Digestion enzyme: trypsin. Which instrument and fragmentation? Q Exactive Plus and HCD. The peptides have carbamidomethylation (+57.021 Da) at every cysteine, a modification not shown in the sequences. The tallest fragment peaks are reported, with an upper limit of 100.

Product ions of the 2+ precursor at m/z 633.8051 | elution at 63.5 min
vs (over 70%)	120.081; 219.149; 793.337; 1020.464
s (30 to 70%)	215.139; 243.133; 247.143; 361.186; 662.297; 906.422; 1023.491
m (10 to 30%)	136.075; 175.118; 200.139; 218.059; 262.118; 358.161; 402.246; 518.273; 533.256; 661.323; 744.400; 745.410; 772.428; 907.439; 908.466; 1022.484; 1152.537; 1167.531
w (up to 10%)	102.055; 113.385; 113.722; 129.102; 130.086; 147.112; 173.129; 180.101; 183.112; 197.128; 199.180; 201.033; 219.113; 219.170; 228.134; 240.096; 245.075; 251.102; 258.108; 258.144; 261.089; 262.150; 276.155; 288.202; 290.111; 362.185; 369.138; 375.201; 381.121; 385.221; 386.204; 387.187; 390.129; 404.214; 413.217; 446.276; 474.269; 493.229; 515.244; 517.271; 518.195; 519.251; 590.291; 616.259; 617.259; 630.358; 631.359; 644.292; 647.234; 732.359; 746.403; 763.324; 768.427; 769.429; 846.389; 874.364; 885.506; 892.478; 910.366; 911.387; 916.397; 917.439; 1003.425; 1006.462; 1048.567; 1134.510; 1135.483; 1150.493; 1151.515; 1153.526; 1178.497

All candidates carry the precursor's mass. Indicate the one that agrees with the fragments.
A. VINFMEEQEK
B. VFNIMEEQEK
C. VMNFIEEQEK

B
Matched fragment ions of the b and y series: 8 for A, 12 for B and 6 for C.

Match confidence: high, 99%
Interpreted peaks: imm(E) = 102.055; imm(F) = 120.081; y1-H2O = 129.102; y1-NH3 = 130.086; y1 = 147.112; int(NI-CO) = 200.139; a2 = 219.149; int(NI) = 228.134; int(EQ-H2O) = 240.096; b2 = 247.143; int(EQ) = 258.108; y2-H2O = 258.144; int(ME) = 261.089; int(FN) = 262.118; y2 = 276.155; b3 = 361.186; int(FNI) = 375.201; y3-H2O = 386.204; y3-NH3 = 387.187; int(MEE) = 390.129; y3 = 404.214; a4 = 446.276; b4 = 474.269; y4-H2O = 515.244; y4 = 533.256; y5-H2O = 644.292; y5 = 662.297; y6 = 793.337; y7 = 906.422; y8 = 1020.464; y9 = 1167.531